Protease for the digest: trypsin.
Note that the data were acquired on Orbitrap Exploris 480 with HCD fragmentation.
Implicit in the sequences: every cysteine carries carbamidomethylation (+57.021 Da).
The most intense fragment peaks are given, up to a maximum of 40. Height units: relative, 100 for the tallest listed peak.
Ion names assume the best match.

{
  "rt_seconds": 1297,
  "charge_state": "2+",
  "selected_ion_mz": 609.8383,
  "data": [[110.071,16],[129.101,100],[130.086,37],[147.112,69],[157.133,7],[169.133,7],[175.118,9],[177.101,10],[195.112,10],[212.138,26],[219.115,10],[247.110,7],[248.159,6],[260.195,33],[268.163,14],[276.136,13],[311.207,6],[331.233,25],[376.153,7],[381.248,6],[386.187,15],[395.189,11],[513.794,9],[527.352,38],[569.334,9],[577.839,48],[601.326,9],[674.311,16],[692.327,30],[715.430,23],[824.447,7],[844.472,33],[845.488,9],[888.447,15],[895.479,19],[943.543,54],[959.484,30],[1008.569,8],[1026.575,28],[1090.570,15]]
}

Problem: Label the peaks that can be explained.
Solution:
y1-H2O	129.101
y1-NH3	130.086
y1	147.112
b2-CH4SO	212.138
int. M(+15.99)V-CO	219.115
int. M(+15.99)V	247.110
y2	260.195
int. PVA	268.163
b2	276.136
b3-CH4SO	311.207
y3	331.233
int. M(+15.99)VE	376.153
int. PVAI	381.248
b7-H2O 2+	386.187
b7 2+	395.189
y5	527.352
precursor-CH4SO 2+	577.839
precursor-NH3 2+	601.326
b6-H2O	674.311
b6	692.327
y7	715.430
b8-CH4SO	824.447
y8	844.472
b8	888.447
b9-CH4SO	895.479
y9	943.543
b9	959.484
b10-CH4SO	1008.569
y10-CH4SO	1026.575
y10	1090.570

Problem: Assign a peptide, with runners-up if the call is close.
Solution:
  KM(+15.99)VESTPVAIK | 99%

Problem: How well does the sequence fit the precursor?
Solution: The deviation from the calculated m/z of 609.8418 is -5.7 ppm.